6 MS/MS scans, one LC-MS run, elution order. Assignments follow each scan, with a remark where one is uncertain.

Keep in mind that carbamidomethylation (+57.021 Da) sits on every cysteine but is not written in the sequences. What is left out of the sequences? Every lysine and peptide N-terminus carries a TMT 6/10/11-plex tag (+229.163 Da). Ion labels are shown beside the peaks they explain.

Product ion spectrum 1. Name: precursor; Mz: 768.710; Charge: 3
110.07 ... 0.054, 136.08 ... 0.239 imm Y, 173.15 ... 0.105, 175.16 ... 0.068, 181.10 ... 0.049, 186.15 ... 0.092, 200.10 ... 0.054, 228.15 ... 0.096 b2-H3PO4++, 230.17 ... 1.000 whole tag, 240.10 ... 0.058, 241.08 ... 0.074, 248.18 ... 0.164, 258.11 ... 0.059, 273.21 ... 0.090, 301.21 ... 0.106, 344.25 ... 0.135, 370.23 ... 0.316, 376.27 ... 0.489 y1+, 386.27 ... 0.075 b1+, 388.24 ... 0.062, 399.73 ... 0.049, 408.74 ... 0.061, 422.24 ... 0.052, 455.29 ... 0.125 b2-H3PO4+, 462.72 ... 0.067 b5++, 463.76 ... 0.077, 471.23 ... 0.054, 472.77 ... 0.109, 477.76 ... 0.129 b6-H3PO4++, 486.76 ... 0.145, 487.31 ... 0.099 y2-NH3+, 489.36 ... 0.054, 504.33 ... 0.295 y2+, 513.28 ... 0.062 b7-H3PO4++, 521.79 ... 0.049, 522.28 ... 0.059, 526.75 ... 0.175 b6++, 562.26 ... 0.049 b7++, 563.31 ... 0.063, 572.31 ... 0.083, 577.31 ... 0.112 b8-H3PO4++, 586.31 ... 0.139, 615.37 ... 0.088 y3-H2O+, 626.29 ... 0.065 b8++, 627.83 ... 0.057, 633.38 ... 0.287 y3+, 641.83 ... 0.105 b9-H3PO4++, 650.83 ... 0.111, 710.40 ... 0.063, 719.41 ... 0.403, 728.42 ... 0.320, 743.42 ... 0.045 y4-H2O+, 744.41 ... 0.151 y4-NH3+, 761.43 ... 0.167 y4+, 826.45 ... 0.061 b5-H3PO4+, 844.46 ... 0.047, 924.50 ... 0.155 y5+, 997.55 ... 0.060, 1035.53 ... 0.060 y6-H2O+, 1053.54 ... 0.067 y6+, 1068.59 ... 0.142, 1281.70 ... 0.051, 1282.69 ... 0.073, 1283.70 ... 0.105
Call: RS(ph)WGQQAQEYQEQK
P(correct): 99%
Protein's organism: Homo sapiens; Precursor neutral mass: 2303.108 Da; Residues whose order the peaks leave open: S2-Q5

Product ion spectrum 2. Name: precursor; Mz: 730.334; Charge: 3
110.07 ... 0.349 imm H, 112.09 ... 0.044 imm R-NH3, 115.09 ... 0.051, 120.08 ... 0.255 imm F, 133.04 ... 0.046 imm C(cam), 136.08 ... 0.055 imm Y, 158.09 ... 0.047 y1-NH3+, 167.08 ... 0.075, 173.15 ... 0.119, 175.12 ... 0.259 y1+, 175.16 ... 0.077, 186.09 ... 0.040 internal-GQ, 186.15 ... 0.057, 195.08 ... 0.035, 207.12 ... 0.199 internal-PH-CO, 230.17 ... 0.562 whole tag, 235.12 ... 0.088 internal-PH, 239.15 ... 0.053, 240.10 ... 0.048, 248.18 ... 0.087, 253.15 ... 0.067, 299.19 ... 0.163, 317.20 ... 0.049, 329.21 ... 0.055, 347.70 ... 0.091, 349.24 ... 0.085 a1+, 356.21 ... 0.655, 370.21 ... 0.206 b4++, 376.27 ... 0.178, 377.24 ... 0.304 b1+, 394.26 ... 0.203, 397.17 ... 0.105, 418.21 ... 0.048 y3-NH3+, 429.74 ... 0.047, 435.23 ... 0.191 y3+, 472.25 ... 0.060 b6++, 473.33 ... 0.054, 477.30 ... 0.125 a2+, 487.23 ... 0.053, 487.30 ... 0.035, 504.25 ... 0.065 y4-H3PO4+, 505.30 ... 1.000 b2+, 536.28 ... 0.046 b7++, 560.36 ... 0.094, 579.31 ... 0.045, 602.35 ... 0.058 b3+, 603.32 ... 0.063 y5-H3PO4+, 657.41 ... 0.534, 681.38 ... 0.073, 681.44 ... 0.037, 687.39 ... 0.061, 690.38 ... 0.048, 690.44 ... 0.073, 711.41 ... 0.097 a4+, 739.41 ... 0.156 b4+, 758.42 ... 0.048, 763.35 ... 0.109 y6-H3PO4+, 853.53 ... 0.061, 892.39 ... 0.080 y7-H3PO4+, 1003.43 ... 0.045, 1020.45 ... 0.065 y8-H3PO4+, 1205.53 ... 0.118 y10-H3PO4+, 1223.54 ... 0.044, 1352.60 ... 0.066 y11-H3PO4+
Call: FQPHFGQQECVS(ph)PYR
P(correct): 99%
Protein's organism: Homo sapiens; Precursor neutral mass: 2187.980 Da; Residues whose order the peaks leave open: F5-G6, Q8-S12, P13-Y14

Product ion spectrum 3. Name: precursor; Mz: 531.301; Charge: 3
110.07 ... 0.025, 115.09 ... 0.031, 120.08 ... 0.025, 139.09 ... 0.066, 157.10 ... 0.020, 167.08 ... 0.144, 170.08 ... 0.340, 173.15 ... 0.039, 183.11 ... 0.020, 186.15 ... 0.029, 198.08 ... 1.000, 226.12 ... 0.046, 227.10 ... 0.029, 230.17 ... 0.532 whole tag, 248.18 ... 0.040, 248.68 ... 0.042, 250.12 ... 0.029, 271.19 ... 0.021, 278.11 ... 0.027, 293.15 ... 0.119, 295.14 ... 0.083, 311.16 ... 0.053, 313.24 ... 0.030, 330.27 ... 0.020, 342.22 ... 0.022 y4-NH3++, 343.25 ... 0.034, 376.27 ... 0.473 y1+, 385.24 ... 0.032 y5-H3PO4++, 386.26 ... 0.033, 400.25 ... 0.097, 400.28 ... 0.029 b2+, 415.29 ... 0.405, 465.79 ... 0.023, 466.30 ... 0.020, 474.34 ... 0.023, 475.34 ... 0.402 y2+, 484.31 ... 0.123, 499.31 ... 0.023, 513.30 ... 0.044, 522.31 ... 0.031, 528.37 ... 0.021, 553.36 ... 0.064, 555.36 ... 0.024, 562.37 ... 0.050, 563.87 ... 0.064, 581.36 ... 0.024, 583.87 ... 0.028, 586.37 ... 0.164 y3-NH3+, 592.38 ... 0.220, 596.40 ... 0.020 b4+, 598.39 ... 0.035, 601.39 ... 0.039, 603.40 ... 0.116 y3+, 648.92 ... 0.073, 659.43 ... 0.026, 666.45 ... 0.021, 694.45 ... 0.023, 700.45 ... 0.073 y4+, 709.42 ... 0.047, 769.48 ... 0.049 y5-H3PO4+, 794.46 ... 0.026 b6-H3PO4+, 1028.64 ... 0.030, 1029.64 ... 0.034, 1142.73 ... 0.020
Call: AVPVES(ph)PQVK
P(correct): 45%
Not ruled out: AVPVES(ph)PVQK [25%]
Two adjacent residues could be the other way round.
Precursor neutral mass: 1590.881 Da

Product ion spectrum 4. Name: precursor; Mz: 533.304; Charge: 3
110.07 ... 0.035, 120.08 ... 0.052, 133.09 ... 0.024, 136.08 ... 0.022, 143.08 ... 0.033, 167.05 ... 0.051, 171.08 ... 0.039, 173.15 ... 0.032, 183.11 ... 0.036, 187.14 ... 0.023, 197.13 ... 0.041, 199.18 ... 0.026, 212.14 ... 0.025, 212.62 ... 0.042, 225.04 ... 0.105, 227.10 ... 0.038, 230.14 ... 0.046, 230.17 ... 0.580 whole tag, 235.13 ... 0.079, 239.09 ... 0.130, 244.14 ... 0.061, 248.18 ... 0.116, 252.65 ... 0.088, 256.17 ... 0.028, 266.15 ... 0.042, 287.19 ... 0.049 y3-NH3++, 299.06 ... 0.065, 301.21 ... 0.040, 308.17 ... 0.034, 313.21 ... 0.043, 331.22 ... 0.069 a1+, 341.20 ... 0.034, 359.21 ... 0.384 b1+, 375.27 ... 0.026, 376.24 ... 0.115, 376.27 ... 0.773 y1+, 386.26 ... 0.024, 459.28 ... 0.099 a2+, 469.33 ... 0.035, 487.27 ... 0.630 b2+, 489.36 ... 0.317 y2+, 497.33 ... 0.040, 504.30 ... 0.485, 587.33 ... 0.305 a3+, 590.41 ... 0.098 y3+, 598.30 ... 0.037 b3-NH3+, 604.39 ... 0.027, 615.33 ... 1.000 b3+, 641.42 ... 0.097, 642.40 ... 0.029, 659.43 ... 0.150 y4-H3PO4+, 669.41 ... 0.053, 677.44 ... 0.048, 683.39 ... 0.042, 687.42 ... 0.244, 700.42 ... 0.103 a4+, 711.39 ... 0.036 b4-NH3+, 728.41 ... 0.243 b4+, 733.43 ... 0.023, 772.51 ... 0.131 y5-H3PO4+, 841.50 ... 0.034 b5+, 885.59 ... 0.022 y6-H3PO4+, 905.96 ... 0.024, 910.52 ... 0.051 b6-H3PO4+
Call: EQQLLS(ph)TLK
P(correct): 98%
Protein's organism: Homo sapiens; Precursor neutral mass: 1596.890 Da; Residues whose order the peaks leave open: none

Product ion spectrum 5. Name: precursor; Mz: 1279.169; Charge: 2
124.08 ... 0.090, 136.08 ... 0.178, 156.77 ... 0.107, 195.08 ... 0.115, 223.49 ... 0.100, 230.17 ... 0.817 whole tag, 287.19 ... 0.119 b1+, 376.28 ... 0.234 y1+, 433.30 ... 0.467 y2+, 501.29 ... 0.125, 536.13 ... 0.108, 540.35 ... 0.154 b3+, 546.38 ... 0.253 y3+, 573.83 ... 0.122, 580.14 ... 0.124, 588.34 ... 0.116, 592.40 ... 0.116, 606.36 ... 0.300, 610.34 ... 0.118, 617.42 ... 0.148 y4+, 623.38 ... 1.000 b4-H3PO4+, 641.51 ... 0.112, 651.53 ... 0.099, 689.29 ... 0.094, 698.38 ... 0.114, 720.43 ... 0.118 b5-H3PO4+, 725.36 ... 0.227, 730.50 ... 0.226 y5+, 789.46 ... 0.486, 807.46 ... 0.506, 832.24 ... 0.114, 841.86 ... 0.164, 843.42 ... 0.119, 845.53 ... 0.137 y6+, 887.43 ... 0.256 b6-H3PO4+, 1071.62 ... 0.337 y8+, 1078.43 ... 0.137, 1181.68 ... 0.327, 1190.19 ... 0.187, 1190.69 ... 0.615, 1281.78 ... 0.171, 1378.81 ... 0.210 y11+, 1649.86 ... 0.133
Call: GPRT(ph)PS(ph)PPPPIPEDIALGK
P(correct): 99%
Protein's organism: Homo sapiens; Precursor neutral mass: 2556.323 Da; Residues whose order the peaks leave open: P2-R3, T4-P8, P9-I11, P12-E13

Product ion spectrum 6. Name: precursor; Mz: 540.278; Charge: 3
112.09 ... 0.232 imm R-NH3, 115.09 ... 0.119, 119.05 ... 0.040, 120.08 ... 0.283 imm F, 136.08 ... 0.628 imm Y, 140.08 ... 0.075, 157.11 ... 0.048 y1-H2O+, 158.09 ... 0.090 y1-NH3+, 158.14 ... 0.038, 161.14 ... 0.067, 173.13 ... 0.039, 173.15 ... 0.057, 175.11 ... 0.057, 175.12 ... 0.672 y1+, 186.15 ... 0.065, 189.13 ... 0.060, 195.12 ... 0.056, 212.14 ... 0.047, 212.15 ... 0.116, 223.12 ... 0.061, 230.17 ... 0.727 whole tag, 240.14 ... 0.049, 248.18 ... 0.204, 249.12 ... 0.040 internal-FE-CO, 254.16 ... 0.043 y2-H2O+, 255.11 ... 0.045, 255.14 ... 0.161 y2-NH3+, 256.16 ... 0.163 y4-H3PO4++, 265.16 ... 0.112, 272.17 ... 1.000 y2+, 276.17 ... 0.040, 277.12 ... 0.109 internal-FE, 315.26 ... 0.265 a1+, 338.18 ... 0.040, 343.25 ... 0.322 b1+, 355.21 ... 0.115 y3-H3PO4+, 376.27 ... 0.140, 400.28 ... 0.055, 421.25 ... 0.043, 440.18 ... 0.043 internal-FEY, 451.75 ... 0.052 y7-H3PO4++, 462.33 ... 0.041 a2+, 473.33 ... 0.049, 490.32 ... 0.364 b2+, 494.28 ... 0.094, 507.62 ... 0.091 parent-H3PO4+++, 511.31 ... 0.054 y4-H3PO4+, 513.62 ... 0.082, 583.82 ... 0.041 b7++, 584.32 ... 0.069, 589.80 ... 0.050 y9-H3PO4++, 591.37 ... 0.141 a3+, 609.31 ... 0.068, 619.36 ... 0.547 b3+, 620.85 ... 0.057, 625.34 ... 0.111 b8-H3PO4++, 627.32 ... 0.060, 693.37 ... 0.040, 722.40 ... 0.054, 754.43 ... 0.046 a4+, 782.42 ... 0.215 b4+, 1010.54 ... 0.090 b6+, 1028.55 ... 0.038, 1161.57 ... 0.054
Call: IFEYLDRT(ph)PR
P(correct): 99%
Protein's organism: Homo sapiens; Precursor neutral mass: 1617.812 Da; Residues whose order the peaks leave open: L5-D6

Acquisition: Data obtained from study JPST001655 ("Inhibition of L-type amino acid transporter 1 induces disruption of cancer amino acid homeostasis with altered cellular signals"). Source organism: Homo sapiens. Conditions of this sample: material: biliary tract cancer cells; strain: KKU-100; time: 15 min; extract: Fe(III)-IMAC phosphopeptide enrichment. The proteins had been digested by trypsin. Acquisition instrument: Q Exactive.